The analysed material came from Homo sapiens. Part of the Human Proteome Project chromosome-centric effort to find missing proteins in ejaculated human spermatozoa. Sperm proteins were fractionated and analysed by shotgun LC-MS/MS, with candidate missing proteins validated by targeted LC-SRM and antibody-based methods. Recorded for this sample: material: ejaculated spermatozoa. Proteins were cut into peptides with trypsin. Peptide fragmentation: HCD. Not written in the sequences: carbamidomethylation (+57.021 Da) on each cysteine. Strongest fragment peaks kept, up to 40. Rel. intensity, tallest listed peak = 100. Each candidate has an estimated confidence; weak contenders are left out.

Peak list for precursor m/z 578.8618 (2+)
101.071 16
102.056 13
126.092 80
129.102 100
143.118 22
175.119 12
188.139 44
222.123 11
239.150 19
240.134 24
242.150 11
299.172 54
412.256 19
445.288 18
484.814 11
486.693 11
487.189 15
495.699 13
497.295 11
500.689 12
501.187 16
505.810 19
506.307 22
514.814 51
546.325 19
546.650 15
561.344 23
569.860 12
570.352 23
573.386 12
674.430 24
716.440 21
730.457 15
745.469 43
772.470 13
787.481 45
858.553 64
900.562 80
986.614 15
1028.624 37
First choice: [Acetyl]-KQLATKAARK 95%
Modifications: acetylation on the N-terminus | Formula: C50H93N17O14 | Calculated monoisotopic mass: 1155.7088 Da | Mass error: +0.2 ppm | Share of listed intensity explained: 44% | Backbone bonds with an ion: 7 of 9 | Measured neutral mass: 1155.709 Da | Order not shown by the fragments: A7-R9
Peak identities:
101.071: imm(Q)
129.102: y1-H2O
143.118: a1
299.172: b2
412.256: b3
445.288: y4
497.295: b9-NH3 2+
505.810: b9 2+
506.307: b9 2+ 13C
569.860: precursor-H2O 2+
570.352: precursor-NH3 2+
573.386: y5
674.430: y6
745.469: y7
858.553: y8
986.614: y9